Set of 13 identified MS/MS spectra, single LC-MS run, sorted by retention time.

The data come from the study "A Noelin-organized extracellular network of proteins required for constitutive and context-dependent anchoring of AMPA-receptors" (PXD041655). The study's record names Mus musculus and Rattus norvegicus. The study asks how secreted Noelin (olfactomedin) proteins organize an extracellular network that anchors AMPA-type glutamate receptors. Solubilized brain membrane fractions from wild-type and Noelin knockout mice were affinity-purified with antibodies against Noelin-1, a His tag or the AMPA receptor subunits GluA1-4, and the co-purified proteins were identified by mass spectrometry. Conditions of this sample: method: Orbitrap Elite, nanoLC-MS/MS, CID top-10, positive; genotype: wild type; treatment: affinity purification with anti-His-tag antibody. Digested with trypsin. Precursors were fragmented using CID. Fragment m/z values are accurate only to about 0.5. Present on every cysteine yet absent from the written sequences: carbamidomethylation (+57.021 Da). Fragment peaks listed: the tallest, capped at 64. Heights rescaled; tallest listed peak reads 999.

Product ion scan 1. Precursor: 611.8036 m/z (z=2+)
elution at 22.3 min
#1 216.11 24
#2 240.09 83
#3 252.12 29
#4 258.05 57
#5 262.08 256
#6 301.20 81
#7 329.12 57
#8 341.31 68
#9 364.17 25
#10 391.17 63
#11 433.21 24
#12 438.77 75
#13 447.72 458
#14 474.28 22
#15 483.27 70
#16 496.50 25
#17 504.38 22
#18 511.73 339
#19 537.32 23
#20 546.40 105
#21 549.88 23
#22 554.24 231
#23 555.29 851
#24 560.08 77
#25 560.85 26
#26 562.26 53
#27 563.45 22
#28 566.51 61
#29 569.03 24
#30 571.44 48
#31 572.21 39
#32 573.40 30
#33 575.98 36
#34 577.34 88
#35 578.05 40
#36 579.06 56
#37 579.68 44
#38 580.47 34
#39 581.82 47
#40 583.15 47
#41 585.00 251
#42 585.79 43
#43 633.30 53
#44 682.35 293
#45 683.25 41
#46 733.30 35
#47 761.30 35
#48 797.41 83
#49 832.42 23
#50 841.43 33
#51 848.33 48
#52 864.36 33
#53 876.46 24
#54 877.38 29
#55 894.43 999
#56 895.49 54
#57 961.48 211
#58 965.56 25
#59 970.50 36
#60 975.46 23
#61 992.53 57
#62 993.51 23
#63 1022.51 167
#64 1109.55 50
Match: ISGAPDKYESR
Match confidence: very high, 99%
Lower-ranked matches: none found
Ion assignments:
ion	m/z
y7	894.43
y10++	555.29
y7++	447.72
y9++	511.73
y5	682.35
y2	262.08
y4	554.24
b9	961.48
y9	1022.51
y10-H2O++	546.40
y6	797.41
b3-H2O	240.09
a4	301.20
y8++	483.27
y3	391.17
b3	258.05
b4	329.12
y7 M+1	895.49
y10	1109.55
y5 M+1	683.25
y7-NH3	877.38
y8	965.56
y7-H2O	876.46
y4-NH3	537.32
b8	832.42

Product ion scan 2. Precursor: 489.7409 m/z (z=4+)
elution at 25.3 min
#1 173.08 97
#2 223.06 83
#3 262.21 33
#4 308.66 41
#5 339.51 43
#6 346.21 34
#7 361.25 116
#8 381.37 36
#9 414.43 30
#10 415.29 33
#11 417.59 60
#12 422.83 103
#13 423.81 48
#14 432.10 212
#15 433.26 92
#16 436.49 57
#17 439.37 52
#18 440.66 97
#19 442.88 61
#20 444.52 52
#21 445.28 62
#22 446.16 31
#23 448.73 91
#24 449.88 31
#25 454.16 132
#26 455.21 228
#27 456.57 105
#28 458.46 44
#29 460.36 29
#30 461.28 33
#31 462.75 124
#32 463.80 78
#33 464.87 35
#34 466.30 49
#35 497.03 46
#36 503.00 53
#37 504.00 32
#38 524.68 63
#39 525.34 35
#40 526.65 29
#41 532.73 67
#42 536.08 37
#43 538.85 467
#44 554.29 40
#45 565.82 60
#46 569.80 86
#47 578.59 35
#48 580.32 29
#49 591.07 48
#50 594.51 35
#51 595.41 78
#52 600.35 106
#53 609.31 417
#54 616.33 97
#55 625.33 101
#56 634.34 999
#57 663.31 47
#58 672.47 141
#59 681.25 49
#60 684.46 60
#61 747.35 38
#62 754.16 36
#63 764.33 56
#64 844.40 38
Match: MREHHAGSAVPSTYAVSR
Match confidence: very high, 99%
Lower-ranked matches: none found
Ion assignments:
ion	m/z
b10++	538.85
y17+++	609.31
y4	432.10
b13-H2O++	672.47
b8++	454.16
y3	361.25
y8++	440.66
y11++	569.80
y5	595.41
b4	554.29
y2	262.21

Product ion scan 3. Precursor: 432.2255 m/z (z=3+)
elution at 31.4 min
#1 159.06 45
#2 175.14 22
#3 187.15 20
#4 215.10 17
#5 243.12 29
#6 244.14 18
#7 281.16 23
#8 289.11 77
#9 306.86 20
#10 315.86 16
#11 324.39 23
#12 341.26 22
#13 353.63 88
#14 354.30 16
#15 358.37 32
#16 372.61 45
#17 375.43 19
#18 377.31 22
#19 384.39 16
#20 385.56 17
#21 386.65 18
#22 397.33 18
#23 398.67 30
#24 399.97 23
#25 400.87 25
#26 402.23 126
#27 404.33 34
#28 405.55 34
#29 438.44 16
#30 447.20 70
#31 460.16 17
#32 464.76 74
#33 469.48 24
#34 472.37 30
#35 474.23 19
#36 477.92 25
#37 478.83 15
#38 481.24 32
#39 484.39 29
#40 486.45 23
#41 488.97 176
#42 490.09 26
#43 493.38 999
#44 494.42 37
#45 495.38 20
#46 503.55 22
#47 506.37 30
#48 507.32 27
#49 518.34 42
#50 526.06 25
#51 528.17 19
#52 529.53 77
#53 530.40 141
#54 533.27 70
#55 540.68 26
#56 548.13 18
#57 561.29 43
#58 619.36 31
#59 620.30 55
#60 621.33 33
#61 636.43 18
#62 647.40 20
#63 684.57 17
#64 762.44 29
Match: RIYQSNMLNR
Match confidence: very high, 99%
Lower-ranked matches: none found
Ion assignments:
ion	m/z
y3	402.23
y2	289.11
b6	762.44
y1	175.14
y5	647.40

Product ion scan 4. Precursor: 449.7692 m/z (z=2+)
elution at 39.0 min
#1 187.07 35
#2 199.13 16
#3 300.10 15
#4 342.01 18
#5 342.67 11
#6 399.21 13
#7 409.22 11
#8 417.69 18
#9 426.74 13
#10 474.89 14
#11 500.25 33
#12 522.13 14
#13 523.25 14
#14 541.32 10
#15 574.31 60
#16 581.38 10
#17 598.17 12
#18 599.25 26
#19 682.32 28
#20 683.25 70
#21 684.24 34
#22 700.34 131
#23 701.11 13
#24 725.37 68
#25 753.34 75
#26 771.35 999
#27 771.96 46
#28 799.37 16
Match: VLSVDIPR
Match confidence: high, 90%
Lower-ranked matches: none found
Ion assignments:
ion	m/z
y4	500.25
b4	399.21

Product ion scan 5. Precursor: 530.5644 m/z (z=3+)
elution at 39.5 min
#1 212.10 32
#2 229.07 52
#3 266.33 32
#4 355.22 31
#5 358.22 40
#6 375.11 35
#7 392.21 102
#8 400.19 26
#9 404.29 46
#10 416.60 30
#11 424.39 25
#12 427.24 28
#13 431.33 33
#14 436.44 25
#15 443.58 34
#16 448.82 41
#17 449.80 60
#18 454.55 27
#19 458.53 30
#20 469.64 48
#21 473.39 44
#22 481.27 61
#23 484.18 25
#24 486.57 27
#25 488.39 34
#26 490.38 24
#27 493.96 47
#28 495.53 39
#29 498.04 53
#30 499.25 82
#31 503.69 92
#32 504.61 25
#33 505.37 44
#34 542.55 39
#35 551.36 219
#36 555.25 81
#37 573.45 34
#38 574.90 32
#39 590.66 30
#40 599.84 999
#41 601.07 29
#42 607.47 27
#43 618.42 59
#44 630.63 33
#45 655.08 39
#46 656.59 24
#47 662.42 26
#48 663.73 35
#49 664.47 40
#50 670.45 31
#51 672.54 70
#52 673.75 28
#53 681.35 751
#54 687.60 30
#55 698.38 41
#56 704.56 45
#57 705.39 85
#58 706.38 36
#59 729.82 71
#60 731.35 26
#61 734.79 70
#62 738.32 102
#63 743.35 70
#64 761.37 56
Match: NNYPYMHQYMTK
Match confidence: very high, 99%
Lower-ranked matches: none found
Ion assignments:
ion	m/z
y9++	599.84
y10++	681.35
y8++	551.36
b3 or b6++	392.21
y11++	738.32
b2	229.07
y5	670.45

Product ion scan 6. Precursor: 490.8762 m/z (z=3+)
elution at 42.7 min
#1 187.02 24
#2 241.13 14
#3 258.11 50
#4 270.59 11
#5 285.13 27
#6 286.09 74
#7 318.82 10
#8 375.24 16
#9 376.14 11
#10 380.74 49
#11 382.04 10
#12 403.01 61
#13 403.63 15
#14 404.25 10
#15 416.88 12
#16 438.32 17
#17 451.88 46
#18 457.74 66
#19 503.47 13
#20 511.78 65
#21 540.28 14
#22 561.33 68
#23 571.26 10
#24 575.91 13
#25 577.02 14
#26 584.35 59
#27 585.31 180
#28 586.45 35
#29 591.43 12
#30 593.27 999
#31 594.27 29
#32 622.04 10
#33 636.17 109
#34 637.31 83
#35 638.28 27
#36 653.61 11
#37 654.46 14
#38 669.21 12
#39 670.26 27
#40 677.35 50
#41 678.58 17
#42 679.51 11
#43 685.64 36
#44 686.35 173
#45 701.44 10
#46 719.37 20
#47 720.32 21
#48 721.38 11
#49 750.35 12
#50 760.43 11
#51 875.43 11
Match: VWYM[Oxidation]DGYHNNR
Match confidence: very high, 99%
Lower-ranked matches: none found
Ion assignments:
ion	m/z
y9++	593.27
y10++	686.35
b2	286.09
y8++	511.78
y3	403.01
y9-H2O++	584.35
a2	258.11
y10-H2O++	677.35
y6++	380.74

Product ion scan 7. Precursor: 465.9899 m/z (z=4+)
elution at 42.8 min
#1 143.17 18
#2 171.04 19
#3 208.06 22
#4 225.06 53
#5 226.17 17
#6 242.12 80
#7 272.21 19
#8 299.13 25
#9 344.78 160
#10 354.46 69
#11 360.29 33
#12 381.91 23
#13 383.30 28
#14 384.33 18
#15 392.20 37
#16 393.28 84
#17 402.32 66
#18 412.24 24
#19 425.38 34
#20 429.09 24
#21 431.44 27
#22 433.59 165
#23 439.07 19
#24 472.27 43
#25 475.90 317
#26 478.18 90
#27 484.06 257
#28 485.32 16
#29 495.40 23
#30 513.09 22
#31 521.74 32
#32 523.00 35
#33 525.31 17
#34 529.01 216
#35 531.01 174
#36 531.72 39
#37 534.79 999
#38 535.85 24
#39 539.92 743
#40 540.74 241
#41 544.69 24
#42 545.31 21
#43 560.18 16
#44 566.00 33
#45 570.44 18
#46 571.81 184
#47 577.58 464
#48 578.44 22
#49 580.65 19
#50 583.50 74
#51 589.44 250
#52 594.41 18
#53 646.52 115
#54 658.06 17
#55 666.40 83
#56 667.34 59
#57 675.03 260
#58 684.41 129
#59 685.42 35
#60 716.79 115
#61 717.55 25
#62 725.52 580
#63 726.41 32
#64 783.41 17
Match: IQGLTGNVQFDHYGRR
Match confidence: very high, 99%
Lower-ranked matches: none found
Ion assignments:
ion	m/z
y8++	539.92
y12++	725.52
y7++	475.90
y11++	675.03
y12+++	484.06
y9++	589.44
y8-H2O++	531.01
y5++	344.78
b7	684.41
y12-NH3++ or y12-H2O++	716.79
y10++	646.52
y9+++ or y6-H2O++	393.28
b2	242.12
b8++	392.20
b7 M+1	685.42
b3	299.13
b4	412.24
b8	783.41

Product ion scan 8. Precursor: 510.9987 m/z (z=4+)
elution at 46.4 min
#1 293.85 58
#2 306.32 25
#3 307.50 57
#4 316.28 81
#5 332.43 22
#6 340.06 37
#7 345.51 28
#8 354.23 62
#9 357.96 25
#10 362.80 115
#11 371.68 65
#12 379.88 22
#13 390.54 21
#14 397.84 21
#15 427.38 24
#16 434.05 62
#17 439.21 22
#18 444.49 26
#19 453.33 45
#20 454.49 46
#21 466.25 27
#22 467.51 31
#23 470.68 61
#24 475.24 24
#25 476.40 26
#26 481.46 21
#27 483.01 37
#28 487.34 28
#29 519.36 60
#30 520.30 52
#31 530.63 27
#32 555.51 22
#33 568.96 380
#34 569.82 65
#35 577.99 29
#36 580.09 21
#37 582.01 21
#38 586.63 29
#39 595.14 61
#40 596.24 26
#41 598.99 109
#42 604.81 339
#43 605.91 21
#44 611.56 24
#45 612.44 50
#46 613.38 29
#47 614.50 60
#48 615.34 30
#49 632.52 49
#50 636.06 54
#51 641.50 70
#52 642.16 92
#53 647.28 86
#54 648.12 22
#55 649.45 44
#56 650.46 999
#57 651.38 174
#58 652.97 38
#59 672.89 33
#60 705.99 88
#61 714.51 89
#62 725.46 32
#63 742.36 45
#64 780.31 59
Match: TQRDLQYVEKMENQMK
Match confidence: very high, 99%
Lower-ranked matches: none found
Ion assignments:
ion	m/z
y10++	650.46
y9++	568.96
y14+++	604.81
b6-H2O++	362.80
y14-H2O+++ or y14-NH3+++	598.99
y11++	714.51
y6	780.31
b6	742.36

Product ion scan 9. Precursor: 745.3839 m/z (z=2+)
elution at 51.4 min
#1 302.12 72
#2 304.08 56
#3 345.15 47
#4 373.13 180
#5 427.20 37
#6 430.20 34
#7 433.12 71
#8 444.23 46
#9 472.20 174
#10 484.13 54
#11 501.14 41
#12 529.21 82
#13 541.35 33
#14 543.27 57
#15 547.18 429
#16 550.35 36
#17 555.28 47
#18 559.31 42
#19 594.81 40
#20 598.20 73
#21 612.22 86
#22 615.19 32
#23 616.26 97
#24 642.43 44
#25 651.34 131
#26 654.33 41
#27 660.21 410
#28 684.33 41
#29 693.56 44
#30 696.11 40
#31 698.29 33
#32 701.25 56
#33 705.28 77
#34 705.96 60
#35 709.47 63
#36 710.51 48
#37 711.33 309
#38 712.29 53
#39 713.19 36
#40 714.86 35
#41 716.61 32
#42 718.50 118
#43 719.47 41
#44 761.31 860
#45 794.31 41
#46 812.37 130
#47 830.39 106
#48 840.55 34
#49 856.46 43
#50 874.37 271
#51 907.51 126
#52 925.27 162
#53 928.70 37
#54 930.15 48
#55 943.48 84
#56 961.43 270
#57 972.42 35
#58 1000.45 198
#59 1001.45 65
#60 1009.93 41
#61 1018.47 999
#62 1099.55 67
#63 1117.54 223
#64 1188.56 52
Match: AVMAVGSLTINEER
Match confidence: very high, 99%
Lower-ranked matches: none found
Ion assignments:
ion	m/z
y9	1018.47
y6	761.31
y4	547.18
y5	660.21
b8-H2O	711.33
y7	874.37
y8	961.43
y10	1117.54
y9-H2O	1000.45
b4	373.13
b5	472.20
y12-H2O++	651.34
b9-H2O	812.37
b9	830.39
b7	616.26
b10	943.48
b6	529.21
b7-H2O	598.20
b3	302.12
y3	433.12
y10-H2O	1099.55
y2	304.08
b8-H2O M+1	712.29
y11	1188.56
a4	345.15
a5	444.23
y7-H2O	856.46
y10++	559.31
y11++	594.81

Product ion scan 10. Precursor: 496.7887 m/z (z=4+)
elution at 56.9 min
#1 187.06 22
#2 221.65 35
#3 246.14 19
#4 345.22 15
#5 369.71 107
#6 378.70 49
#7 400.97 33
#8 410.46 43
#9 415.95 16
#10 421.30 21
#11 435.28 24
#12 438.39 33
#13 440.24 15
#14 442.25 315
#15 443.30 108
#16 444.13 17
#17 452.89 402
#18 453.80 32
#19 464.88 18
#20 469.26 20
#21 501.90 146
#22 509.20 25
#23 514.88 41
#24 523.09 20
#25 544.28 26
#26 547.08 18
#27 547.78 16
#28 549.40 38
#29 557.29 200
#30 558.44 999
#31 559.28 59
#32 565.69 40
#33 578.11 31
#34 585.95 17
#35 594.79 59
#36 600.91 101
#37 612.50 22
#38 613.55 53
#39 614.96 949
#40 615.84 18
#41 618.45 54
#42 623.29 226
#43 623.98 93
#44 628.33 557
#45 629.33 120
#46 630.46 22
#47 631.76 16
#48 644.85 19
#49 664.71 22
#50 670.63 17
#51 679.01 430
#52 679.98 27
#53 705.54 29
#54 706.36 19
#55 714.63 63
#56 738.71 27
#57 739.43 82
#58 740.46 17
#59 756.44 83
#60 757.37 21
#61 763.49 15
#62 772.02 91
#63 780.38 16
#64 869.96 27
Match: MALTLHHVVLLQADPVVK
Match confidence: very high, 99%
Lower-ranked matches: none found
Ion assignments:
ion	m/z
b10++	558.44
b11++	614.96
y6	628.33
b12++	679.01
y4	442.25
y5	557.29
b9++	501.90
y6 M+1	629.33
y4 M+1	443.30
b14++	772.02
y7	756.44
y7-NH3	739.43
b13++	714.63
y7++	378.70
y4++	221.65
b16++	869.96
y8++	435.28
y7 M+1	757.37
y7-NH3 M+1	740.46

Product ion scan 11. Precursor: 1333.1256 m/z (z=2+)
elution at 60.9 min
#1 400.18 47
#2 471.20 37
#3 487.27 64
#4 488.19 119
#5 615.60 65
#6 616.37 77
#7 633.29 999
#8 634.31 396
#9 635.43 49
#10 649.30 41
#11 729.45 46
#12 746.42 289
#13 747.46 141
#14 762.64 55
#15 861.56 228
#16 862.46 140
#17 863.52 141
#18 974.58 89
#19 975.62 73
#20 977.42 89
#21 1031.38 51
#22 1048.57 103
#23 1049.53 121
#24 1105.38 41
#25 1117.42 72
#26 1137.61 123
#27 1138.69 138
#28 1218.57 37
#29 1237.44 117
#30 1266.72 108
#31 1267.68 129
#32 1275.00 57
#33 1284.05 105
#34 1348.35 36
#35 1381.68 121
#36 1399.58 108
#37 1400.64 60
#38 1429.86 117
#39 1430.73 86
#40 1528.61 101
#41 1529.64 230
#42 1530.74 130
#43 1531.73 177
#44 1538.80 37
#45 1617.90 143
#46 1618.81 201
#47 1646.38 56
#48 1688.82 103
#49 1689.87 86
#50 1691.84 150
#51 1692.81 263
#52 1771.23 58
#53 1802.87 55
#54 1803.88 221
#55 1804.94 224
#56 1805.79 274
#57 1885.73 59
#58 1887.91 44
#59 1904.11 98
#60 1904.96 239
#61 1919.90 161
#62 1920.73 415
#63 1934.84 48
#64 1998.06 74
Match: VHYAYQTNASTYEYIDIPFQNK
Match confidence: very high, 99%
Lower-ranked matches: none found
Ion assignments:
ion	m/z
y5	633.29
y6	746.42
y7	861.56
b16	1919.90
b14	1691.84
y13	1617.90
y6 M+1	747.46
b7	863.52
y7 M+1	862.46
y9	1137.61
b12-H2O	1381.68
y11	1429.86
b12	1399.58
y10	1266.72
y21++	1284.05
b9	1048.57
y14	1688.82
b13	1528.61
y16	1904.11
b8	977.42
y8	974.58
y11 M+1	1430.73
y14 M+1	1689.87
b10-H2O	1117.42
b12 M+1	1400.64
y15	1802.87
b6	762.64
b9-NH3	1031.38
b3	400.18
y6-NH3	729.45
b4	471.20
b11-H2O	1218.57

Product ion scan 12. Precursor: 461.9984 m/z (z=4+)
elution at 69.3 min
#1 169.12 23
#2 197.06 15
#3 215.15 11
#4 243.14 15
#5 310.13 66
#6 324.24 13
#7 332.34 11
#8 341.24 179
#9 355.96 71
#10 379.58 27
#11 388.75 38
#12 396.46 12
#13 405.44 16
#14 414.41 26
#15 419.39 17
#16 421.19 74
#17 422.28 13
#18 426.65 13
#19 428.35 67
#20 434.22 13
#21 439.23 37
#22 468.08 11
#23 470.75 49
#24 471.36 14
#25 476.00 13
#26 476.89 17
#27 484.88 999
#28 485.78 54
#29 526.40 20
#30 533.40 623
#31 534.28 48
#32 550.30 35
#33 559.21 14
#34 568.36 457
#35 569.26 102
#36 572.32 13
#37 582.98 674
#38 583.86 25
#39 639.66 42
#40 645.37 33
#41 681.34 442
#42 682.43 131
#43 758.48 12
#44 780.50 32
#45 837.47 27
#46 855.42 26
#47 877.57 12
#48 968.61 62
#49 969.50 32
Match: MDELRPLIPVLEEYK
Match confidence: very high, 99%
Lower-ranked matches: none found
Ion assignments:
ion	m/z
b8++	484.88
b10++	582.98
b9++	533.40
y4	568.36
y5	681.34
y5++	341.24
y5 M+1	682.43
y4 M+1	569.26
y3-H2O	421.19
b7++	428.35
y2	310.13
b8	968.61
b11++	639.66
y3	439.23
y4-H2O	550.30
b5	645.37
y6	780.50
b8 M+1	969.50
b7-H2O	837.47
b7	855.42
y3-H2O M+1	422.28
y7	877.57

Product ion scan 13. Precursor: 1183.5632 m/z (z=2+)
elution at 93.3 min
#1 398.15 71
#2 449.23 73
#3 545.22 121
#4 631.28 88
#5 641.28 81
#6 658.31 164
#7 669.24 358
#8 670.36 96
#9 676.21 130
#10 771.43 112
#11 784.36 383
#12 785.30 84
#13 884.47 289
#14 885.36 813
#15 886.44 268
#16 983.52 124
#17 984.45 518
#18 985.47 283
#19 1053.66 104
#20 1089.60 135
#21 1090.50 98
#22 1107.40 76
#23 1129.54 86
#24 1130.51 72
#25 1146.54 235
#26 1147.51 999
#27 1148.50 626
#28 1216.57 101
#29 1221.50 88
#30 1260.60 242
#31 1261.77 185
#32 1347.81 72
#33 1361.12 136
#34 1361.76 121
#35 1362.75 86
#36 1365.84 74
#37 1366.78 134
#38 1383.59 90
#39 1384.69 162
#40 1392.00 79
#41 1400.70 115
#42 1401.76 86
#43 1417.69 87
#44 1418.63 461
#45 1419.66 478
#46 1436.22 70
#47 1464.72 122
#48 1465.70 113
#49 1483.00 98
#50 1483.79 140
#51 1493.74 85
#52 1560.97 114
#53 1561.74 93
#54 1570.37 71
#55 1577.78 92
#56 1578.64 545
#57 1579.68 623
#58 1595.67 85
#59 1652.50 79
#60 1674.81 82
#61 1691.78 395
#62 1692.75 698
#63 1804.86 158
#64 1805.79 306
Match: SAGEAFIICGTLYVTNGYSGGTK
Match confidence: high, 90%
Lower-ranked matches: none found
Ion assignments:
ion	m/z
y7	669.24
y9	884.47
y11	1146.54
b7-H2O	658.31
b11-H2O	1089.60
b7	676.21
y10	983.52
b14-H2O	1464.72
b6-H2O	545.22
y14-NH3	1400.70
b14-H2O M+1	1465.70
b8-H2O	771.43
b14	1483.00
b11-H2O M+1	1090.50
y7 M+1	670.36
y15	1577.78
b13	1383.59
y14	1417.69
y11-NH3	1129.54
y14-NH3 M+1	1401.76
b11	1107.40
b13-H2O	1365.84
y5	449.23
y11-NH3 M+1	1130.51
b5-H2O	398.15